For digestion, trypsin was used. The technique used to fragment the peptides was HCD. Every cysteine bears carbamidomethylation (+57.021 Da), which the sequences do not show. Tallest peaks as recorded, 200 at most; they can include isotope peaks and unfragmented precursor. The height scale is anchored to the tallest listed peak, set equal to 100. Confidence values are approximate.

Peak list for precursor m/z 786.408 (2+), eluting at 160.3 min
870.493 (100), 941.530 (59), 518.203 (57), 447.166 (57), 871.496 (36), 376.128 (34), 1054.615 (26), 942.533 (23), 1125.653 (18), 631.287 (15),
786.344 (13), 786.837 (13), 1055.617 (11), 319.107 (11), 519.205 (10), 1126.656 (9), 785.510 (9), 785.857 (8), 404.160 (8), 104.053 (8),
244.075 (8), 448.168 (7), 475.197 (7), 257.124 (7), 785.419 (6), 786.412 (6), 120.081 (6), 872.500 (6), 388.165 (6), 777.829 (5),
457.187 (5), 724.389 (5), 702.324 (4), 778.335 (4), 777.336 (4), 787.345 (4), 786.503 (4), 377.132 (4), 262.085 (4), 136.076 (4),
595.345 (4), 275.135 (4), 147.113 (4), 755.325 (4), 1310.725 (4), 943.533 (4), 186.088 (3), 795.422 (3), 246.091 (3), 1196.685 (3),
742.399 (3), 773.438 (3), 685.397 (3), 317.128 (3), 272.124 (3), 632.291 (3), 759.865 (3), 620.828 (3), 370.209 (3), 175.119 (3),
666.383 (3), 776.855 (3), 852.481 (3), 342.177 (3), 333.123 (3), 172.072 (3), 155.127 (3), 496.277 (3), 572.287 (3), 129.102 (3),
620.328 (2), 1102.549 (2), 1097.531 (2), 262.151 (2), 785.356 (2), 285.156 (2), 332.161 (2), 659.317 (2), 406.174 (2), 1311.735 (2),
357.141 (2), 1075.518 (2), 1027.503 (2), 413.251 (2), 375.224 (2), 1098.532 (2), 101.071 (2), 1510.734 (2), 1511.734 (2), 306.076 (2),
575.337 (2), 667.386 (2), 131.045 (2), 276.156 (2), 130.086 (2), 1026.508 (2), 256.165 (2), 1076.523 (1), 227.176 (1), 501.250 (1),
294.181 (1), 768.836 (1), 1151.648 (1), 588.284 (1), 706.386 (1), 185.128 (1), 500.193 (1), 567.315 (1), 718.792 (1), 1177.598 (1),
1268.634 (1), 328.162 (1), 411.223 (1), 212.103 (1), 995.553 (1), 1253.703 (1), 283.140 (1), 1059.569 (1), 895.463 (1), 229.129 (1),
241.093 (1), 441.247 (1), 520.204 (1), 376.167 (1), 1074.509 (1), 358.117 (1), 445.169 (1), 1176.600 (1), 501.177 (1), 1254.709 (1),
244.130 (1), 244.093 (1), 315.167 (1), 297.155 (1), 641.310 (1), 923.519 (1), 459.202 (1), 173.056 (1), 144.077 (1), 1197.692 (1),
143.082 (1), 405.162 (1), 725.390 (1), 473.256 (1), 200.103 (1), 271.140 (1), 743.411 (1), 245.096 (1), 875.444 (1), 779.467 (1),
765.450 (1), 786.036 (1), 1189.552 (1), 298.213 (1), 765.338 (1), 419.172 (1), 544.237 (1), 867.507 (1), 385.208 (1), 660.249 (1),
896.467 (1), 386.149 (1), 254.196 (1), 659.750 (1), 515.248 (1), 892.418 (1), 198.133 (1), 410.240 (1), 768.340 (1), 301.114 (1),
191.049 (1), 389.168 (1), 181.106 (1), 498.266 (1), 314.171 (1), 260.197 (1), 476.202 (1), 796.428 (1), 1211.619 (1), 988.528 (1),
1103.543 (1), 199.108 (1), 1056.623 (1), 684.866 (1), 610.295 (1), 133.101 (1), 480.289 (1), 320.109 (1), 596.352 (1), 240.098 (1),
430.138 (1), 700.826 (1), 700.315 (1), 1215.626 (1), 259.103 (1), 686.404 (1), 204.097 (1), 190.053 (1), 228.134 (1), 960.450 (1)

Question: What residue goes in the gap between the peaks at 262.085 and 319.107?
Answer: The peaks are 57.022 apart, matching glycine (G) with residue mass 57.021.

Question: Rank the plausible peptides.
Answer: {"(carb)-SMGGAAIAPPTSLVEK": 0.99}

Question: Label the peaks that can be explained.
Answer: 104.053 -> imm(M); 129.102 -> y1-18; 130.086 -> y1-17; 131.045 -> b1; 143.082 -> int AA; 147.113 -> y1; 185.128 -> int AI; 186.088 -> int GGA; 199.108 -> int PT; 200.103 -> int GAA; 244.075 -> b2-18; 246.091 -> int MGG; 256.165 -> int AAI; 257.124 -> int GGAA; 262.085 -> b2; 276.156 -> y2; 317.128 -> int MGGA; 319.107 -> b3; 320.109 -> b3+i; 358.117 -> b4-18; 375.224 -> y3; 376.128 -> b4; 377.132 -> b4+i; 419.172 -> a5; 447.166 -> b5; 448.168 -> b5+i; 496.277 -> int PPTSL; 500.193 -> b6-18; 518.203 -> b6; 519.205 -> b6+i; 520.204 -> b6+2i; 575.337 -> y5; 595.345 -> int PPTSLV; 596.352 -> int PPTSLV+i; 631.287 -> b7; 632.291 -> b7+i; 702.324 -> b8; 773.438 -> y7; 786.412 -> parent(2+); 852.481 -> y8-18; 870.493 -> y8; 871.496 -> y8+i; 872.500 -> y8+2i; 923.519 -> y9-18; 941.530 -> y9; 942.533 -> y9+i; 943.533 -> y9+2i; 1054.615 -> y10; 1055.617 -> y10+i; 1056.623 -> y10+2i; 1125.653 -> y11; 1126.656 -> y11+i; 1196.685 -> y12; 1197.692 -> y12+i; 1253.703 -> y13; 1254.709 -> y13+i; 1310.725 -> y14; 1311.735 -> y14+i

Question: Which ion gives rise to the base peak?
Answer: The m/z 870.493 peak is y8, meaning the last 8 residues (PPTSLVEK), charge 1+.

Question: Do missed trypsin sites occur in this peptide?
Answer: No missed sites.

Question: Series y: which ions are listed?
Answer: y1, y2, y3, y5, y7, y8, y9, y10, y11, y12, y13 and y14.

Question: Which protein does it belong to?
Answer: Splicing factor 45 (RBM17, Q96I25), residues 169 to 184.